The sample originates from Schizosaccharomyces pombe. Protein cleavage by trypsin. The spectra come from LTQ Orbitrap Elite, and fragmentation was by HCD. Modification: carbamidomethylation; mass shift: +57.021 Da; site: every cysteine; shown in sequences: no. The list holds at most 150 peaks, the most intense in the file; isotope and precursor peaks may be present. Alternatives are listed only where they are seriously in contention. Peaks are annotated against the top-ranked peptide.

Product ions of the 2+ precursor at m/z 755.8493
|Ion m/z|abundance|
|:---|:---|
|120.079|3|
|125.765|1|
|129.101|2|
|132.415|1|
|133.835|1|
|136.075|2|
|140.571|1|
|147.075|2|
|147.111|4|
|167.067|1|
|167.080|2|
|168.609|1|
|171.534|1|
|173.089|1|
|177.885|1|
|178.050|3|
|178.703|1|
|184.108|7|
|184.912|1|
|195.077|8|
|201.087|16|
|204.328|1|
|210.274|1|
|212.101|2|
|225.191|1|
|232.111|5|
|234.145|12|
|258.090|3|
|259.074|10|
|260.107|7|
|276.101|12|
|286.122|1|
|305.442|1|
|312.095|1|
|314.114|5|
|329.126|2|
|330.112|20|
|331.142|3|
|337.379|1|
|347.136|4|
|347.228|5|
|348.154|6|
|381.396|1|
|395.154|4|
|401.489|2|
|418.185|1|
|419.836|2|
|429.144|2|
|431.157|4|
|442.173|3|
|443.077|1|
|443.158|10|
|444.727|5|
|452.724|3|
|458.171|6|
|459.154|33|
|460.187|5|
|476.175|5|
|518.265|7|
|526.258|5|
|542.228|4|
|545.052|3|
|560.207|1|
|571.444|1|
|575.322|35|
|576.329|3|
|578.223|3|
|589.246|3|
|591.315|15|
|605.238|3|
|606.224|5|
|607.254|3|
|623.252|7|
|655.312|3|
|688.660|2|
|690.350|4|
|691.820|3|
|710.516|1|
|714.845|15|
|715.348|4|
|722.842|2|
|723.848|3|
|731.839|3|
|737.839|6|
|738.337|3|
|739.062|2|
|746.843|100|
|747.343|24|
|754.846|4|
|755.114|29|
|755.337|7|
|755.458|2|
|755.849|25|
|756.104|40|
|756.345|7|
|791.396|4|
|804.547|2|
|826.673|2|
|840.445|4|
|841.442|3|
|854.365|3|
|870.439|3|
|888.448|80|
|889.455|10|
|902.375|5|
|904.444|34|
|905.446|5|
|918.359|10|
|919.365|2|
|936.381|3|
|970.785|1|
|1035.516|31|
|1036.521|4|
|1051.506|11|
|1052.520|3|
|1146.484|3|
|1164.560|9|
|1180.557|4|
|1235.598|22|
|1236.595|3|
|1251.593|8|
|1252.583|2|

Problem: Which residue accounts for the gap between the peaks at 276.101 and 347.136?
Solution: The separation is 71.035, consistent with alanine (A) at residue mass 71.037.

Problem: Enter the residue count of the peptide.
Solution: 13 amino acid residues.

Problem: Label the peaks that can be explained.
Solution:
120.079 → imm. F
129.101 → y1-H2O
147.111 → y1
201.087 → internal AE
212.101 → b2-CH4SO
234.145 → y2
258.090 → b2-H2O
259.074 → b2-NH3
276.101 → b2
329.126 → b3-H2O
330.112 → b3-NH3
347.136 → b3
347.228 → y3
348.154 → internal AEF
444.727 → y8²⁺
458.171 → b4-H2O
459.154 → b4-NH3
518.265 → y9²⁺
542.228 → internal PTDPM
575.322 → y5
576.329 → y5+i
605.238 → b5-H2O
606.224 → b5-NH3
623.252 → b5
655.312 → internal PTDPML
690.350 → y6
691.820 → y12²⁺
723.848 → parent-CH4SO²⁺
746.843 → parent-H2O²⁺
747.343 → parent-H2O²⁺+i
755.849 → parent²⁺
756.345 → parent²⁺+i
791.396 → y7
870.439 → y8-H2O
888.448 → y8
889.455 → y8+i
918.359 → b8-H2O
919.365 → b8-H2O+i
936.381 → b8
1035.516 → y9
1036.521 → y9+i
1164.560 → y10
1235.598 → y11
1236.595 → y11+i

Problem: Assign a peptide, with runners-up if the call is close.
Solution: QM[+15.9949]AEFPTDPMLSK
Confidence in the match: 99%

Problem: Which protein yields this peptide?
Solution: Pre-mRNA-splicing factor ATP-dependent RNA helicase-like protein cdc28 (cdc28, Q10752), residues 833 to 845.